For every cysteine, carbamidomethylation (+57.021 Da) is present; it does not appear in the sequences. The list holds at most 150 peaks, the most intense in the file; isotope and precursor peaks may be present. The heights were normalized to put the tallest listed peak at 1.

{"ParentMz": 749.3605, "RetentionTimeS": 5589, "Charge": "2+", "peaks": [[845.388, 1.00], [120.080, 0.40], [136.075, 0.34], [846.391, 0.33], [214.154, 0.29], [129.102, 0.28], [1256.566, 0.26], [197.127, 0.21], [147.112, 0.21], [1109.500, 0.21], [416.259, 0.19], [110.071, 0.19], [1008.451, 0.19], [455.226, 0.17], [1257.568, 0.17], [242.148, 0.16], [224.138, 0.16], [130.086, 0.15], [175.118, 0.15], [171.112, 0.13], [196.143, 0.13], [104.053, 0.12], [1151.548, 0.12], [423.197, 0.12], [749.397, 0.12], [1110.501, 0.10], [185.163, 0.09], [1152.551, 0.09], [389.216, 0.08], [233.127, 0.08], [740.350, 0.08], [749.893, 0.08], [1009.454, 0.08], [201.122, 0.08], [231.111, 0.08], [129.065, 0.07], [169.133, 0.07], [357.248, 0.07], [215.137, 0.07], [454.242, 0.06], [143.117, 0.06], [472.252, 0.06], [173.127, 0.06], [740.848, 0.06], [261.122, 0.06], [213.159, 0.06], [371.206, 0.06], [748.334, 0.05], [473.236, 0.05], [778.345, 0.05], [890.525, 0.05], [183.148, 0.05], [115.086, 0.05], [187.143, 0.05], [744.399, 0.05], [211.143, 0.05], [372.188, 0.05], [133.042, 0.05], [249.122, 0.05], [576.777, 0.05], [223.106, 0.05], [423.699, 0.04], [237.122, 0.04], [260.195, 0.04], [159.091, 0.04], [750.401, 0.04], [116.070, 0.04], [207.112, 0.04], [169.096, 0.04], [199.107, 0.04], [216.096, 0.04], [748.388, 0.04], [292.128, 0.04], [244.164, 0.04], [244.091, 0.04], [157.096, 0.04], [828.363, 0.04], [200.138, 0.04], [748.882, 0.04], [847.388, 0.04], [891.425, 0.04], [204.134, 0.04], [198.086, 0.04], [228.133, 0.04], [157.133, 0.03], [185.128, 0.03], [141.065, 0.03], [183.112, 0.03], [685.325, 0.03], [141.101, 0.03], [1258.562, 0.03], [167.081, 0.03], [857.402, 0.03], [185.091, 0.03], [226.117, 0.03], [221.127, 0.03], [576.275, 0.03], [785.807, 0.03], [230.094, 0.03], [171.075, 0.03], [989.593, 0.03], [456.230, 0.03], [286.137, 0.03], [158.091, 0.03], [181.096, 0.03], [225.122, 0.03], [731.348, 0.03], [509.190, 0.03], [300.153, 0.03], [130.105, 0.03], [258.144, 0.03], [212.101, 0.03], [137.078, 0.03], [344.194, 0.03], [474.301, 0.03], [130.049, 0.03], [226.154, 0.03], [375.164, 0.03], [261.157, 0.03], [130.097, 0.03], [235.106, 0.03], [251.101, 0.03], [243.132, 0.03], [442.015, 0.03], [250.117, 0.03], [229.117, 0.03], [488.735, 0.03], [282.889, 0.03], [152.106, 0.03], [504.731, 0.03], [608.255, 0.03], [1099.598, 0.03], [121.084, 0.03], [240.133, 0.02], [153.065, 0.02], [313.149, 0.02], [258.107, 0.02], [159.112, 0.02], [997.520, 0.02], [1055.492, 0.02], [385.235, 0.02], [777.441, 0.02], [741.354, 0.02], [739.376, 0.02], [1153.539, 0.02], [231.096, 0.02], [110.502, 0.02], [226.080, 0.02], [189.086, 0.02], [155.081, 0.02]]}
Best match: QLFTYPGCDAGIR (confidence 99%)
Chemical formula: C66H100N18O20S; Calculated mass: 1496.7082 Da; Precursor mass error: -1.2 ppm; Bonds covered: 7 of 12; Observed mass: 1496.706 Da; Residues whose order the peaks leave open: P6-D9, A10-I12
Fragment matches: immonium F at 120.08, immonium F isotope at 121.08, int(AG) at 129.07, immonium C(cam) at 133.04, immonium Y at 136.08, immonium Y isotope at 137.08, int(GI-CO) at 143.12, int(PG) at 155.08, y1-NH3 at 158.09, int(GI) at 171.11, y1 at 175.12, a2 at 214.15, int(FT-CO) at 221.13, b2-H2O at 224.14, b2-NH3 at 225.12, int(FT-H2O) at 231.11, int(YP-CO) at 233.13, b2 at 242.15, int(DAG) at 244.09, int(FT) at 249.12, int(YP) at 261.12, int(LF) at 261.16, b3-H2O at 371.21, b3-NH3 at 372.19, b3 at 389.22, y4 at 416.26, y8++ at 423.20, y8++ isotope at 423.70, b4-H2O at 472.25, b4-NH3 at 473.24, y9++ at 504.73, y12++ at 685.33, prec-H2O++ at 740.35, prec-H2O++ isotope at 740.85, prec-H2O++ 2nd isotope at 741.35, y8-NH3 at 828.36, y8 at 845.39, y8 isotope at 846.39, y8 2nd isotope at 847.39, y9 at 1008.45, y9 isotope at 1009.45, y10 at 1109.50, y10 isotope at 1110.50, y11 at 1256.57, y11 isotope at 1257.57, y11 2nd isotope at 1258.56

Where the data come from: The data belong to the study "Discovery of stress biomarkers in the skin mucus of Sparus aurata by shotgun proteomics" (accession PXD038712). Sample origin: Sparus aurata. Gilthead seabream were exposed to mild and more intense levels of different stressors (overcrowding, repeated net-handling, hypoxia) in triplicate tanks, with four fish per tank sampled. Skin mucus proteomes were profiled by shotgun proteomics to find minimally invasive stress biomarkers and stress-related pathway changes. Experimental condition: material: skin mucus; treatment: hypoxia. Cleaved with trypsin. Acquired on Q Exactive.